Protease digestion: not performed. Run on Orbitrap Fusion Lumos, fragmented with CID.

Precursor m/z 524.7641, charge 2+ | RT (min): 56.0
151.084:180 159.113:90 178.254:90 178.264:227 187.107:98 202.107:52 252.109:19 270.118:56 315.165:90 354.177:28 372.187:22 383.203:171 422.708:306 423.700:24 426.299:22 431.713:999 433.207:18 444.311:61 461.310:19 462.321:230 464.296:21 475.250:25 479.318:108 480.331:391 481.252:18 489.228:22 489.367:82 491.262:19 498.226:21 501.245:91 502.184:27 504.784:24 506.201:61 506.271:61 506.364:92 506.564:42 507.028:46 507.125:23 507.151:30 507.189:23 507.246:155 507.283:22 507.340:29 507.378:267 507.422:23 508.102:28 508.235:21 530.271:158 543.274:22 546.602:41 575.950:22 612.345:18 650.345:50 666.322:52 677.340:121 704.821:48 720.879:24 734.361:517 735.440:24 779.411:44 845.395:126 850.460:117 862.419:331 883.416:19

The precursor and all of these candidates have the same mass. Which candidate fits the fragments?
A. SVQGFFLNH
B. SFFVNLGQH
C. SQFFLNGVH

The answer is SVQGFFLNH, option A. The b and y ions that match come to 13 for A, 1 for B and 1 for C.

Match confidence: confident, 99%
Fragment assignments:
  159.113 a_2+
  187.107 b_2+
  252.109 y_2-H2O+
  270.118 y_2+
  315.165 b_3+
  354.177 b_4-H2O+
  372.187 b_4+
  383.203 y_3+
  431.713 y_7++
  481.252 y_8++
  501.245 b_5-H2O+
  530.271 y_4+
  666.322 b_6+
  677.340 y_5+
  734.361 y_6+
  779.411 b_7+
  845.395 y_7-NH3+
  862.419 y_7+